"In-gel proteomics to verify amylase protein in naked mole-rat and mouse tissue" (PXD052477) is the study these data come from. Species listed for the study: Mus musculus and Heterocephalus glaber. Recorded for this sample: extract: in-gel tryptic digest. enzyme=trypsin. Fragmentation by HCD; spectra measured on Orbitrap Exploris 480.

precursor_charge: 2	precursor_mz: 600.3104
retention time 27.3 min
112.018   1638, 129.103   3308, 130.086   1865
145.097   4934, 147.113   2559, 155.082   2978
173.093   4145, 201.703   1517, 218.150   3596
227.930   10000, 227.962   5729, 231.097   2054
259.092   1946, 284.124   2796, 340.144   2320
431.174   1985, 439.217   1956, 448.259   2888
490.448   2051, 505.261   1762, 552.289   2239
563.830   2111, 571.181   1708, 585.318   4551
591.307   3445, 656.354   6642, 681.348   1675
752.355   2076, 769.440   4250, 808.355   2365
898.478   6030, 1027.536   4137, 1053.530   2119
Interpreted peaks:
y1-H2O	129.103
y1-NH3	130.086
a2	145.097
y1	147.113
b2-H2O	155.082
b2	173.093
y2	218.150
internal-TE	231.097
internal-EE	259.092
b3-H2O	284.124
internal-AHM	340.144
b4	431.174
y4	448.259
y9-H2O 2+	505.261
y5	585.318
p-H2O 2+	591.307
y6	656.354
b7	752.355
y7	769.440
y8	898.478
y9	1027.536
Peptide: ATEELAHMVAK
Confidence: high, 99%
Runners-up: none in contention
Mods: none | Precursor mass error: +3.9 ppm | Matched intensity: 67% | Cleavages seen: 8 of 10 | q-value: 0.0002 | Measured neutral mass: 1198.606 Da